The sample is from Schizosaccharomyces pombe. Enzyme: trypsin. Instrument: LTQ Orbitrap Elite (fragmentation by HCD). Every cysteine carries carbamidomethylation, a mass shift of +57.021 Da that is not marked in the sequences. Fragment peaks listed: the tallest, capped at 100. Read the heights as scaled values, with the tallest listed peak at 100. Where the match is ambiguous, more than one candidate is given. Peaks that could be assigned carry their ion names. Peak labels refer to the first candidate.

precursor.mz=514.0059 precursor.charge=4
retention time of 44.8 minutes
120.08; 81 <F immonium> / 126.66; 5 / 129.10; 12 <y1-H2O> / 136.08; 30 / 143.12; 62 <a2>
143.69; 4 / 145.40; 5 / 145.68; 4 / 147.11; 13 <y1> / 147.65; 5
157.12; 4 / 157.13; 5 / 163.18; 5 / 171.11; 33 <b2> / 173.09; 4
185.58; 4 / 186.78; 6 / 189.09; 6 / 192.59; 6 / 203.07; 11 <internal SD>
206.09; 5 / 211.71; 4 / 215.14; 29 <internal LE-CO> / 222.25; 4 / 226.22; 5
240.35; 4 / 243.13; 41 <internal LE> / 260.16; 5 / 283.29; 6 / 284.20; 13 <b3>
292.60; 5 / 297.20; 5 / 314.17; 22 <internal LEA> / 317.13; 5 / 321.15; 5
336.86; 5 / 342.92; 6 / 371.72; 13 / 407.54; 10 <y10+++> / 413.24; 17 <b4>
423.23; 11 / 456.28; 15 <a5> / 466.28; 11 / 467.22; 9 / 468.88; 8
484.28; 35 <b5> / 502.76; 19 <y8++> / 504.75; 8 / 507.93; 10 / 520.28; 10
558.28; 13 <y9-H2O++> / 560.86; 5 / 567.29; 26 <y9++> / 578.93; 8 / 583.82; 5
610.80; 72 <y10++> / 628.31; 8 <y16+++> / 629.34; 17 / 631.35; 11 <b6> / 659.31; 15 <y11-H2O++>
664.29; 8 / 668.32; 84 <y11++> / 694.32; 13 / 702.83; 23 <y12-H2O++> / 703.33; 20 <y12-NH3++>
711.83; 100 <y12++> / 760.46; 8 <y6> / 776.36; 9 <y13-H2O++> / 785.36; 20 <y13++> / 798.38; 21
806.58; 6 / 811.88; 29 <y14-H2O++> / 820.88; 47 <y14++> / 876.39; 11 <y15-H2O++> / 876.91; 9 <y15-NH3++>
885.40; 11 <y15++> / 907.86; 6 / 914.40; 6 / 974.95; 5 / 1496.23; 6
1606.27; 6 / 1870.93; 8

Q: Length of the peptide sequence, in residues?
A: It contains 18 residues.

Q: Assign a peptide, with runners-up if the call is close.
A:
  AVLEAFSDSEDEDEKKLK (0.99)

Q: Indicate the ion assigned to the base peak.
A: The identity of the m/z 711.83 peak is y12++: the last 12 residues (SDSEDEDEKKLK), charge 2+.

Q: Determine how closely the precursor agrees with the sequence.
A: Compared with the calculated m/z (514.0048), the error amounts to +2.2 ppm.